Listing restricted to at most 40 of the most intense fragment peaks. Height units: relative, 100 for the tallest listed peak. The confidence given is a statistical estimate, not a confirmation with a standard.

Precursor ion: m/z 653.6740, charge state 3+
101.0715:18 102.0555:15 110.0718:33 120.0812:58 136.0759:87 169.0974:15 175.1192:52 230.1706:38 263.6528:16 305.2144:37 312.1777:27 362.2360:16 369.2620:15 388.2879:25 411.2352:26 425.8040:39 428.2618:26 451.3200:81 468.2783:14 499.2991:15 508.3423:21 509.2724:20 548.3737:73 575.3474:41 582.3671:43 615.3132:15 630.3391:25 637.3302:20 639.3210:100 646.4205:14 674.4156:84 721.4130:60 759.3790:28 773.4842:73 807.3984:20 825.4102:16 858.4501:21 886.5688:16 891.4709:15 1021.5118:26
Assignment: [+304.2071]-GM[+15.9949]QSTIYVEMAPGVR
Estimated confidence: 99%
Mods: a TMTpro tag on the N-terminus and oxidation on M2 | Elemental formula: C78[13C]7H140N20[15N]2O26S2 | Calculated monoisotopic mass: 1957.9926 Da | Share of listed intensity explained: 34% | Cleavages seen: 11 of 14
What each peak is: 101.0715: imm Q; 102.0555: imm E; 136.0759: imm Y; 175.1192: y1; 305.2144: whole tag; 362.2360: b1; 411.2352: y4-NH3; 428.2618: y4; 499.2991: y5; 509.2724: b2; 630.3391: y6; 637.3302: b3; 759.3790: y7; 807.3984: b5-H2O; 825.4102: b5; 858.4501: y8; 1021.5118: y9

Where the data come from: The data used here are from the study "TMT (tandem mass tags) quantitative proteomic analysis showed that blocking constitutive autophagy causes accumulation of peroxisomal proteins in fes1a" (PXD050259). Species of origin: Arabidopsis thaliana. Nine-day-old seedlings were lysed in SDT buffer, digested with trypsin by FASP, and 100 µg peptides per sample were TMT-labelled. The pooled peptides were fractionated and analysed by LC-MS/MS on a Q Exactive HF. The sample: material: seedlings; medium: MS solid medium. Peptides were produced with trypsin as the protease. The instrument in this experiment was Q Exactive HF; ions were fragmented by HCD.